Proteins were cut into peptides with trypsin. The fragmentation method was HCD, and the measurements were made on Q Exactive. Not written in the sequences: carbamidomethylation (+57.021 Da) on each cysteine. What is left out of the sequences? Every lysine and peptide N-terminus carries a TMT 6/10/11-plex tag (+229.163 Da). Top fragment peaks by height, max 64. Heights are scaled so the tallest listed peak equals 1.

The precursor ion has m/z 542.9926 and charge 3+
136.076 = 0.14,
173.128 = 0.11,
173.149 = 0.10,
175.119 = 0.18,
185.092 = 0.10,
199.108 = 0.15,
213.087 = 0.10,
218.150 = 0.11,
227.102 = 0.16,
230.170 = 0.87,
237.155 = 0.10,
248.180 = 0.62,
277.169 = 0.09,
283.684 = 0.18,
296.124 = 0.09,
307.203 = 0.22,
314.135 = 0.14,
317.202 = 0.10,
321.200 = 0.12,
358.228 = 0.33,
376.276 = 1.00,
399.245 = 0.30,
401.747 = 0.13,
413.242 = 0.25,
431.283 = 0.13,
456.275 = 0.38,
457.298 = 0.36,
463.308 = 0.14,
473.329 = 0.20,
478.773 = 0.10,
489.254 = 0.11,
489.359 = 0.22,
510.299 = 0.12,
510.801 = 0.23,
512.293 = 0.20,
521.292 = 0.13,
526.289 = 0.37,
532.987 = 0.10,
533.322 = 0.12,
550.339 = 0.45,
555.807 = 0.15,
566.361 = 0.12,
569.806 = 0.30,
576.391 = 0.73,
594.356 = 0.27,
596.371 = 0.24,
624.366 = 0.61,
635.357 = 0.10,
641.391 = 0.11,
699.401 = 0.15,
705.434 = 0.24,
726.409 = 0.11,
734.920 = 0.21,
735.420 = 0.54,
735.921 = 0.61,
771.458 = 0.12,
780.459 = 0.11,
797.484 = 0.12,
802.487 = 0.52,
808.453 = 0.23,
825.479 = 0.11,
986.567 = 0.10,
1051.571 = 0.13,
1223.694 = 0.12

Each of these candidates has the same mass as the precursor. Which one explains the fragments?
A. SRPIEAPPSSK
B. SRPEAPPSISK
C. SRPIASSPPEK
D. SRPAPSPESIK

SRPAPSPESIK, candidate D.

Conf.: confident, 99%
Ion assignments: y(1) at 376.276, cleaved tag at 230.170, y(3) at 576.391, b(4)-NH3 at 624.366, y(5) at 802.487, b(2)-NH3 at 456.275, b(8)^2 at 526.289, b(9)^2 at 569.806, b(6)^2 at 413.242, y(4) at 705.434, b(6)-NH3 at 808.453, y(2) at 489.359, int. SPE at 314.135, y(5)^2 at 401.747, b(8) at 1051.571, b(4)^2 at 321.200, a(6) at 797.484, b(4) at 641.391, b(6) at 825.479, b(2)^2 at 237.155, y(7) at 986.567, b(1) at 317.202, int. SPE-H2O at 296.124, b(3)-NH3^2 at 277.169